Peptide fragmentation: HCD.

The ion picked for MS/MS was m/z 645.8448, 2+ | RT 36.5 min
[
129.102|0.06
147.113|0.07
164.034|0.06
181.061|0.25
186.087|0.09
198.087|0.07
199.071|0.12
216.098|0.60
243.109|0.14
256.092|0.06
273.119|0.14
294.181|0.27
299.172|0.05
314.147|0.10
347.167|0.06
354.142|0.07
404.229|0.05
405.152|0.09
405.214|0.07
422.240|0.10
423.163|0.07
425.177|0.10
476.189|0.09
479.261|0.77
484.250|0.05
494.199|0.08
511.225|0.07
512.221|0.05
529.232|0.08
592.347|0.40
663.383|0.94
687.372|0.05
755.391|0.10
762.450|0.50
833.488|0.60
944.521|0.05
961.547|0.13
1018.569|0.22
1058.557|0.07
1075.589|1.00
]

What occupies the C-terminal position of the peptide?
K, lysine.

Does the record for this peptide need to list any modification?
No.

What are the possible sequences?
- SQGGQAVAIGQFK [very strong]

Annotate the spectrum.
1075.589 (y11), 663.383 (y6), 479.261 (y4), 833.488 (y8), 216.098 (b2), 762.450 (y7), 592.347 (y5), 294.181 (y2), 1018.569 (y10), 273.119 (b3), 243.109 (int QGG), 961.547 (y9), 199.071 (b2-NH3), 422.240 (y3), 314.147 (int GGQA), 186.087 (int QG), 529.232 (b6), 511.225 (b6-H2O), 1058.557 (y11-NH3), 147.113 (y1), 405.214 (y3-NH3), 198.087 (b2-H2O), 129.102 (y1-H2O), 256.092 (b3-NH3), 944.521 (y9-NH3), 404.229 (y3-H2O), 299.172 (int QAV)

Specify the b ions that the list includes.
b2, b3 and b6.

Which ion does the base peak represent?
m/z 1075.589 is labelled y11, which refers to the last 11 residues (GGQAVAIGQFK), charge 1+.

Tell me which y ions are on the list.
y1, y2, y3, y4, y5, y6, y7, y8, y9, y10 and y11.

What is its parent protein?
V-set and immunoglobulin domain-containing protein 1 (VSIG1, Q86XK7), residues 75 to 87.